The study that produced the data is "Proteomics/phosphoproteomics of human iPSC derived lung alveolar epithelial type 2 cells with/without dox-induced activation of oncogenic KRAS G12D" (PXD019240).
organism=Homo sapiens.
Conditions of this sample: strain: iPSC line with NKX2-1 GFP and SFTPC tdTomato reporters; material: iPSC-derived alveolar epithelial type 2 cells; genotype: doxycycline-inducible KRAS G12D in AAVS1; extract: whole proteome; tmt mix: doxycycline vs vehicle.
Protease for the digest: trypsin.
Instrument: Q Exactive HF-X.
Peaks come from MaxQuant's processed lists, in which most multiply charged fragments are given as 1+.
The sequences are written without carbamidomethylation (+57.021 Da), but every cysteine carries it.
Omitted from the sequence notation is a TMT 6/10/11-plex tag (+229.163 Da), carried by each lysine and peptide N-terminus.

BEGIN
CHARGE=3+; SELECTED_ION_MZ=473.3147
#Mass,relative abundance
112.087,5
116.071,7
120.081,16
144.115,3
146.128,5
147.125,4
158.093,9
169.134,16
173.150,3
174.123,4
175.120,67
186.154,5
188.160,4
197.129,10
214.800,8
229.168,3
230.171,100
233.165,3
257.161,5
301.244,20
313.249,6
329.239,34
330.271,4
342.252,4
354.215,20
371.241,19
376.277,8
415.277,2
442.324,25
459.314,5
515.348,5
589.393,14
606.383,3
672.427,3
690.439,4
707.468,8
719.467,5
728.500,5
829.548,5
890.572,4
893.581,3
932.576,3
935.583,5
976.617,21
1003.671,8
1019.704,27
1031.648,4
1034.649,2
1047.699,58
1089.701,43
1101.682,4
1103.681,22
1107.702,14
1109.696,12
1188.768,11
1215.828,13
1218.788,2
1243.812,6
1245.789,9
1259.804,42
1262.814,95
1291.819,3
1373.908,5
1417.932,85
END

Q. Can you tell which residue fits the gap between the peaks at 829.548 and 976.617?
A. Between the peaks lies a gap of 147.069, matching phenylalanine (F), for which the residue mass is 147.068.

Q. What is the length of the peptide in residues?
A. It contains 8 residues.

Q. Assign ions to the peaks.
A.
230.171: cleaved tag
1417.932: precursor
175.120: y(1)
1047.699: b(5)
1089.701: y(7)
329.239: b(1)
1019.704: a(5)
442.324: b(2)
976.617: y(6)
354.215: y(3)-17
301.244: a(1)
371.241: y(3)
120.081: immonium F
589.393: b(3)
1215.828: a(7)
158.093: y(1)-17
1243.812: b(7)
719.467: internal IFTK
112.087: immonium R-17
829.548: y(5)
257.161: y(2)-17
515.348: b(5)-18(2+)
728.500: y(4)
690.439: b(4)
606.383: internal FTK
672.427: b(4)-18
415.277: y(5)(2+)

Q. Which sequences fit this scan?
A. VIFTKPVR, probability 99%

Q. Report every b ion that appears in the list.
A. b1, b2, b3, b4, b5 and b7.

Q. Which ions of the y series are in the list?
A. y1, y3, y4, y5, y6 and y7.

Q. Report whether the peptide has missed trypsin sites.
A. No, none.

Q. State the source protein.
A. U5 small nuclear ribonucleoprotein TSSC4 (TSSC4, Q9Y5U2), residues 213 to 220.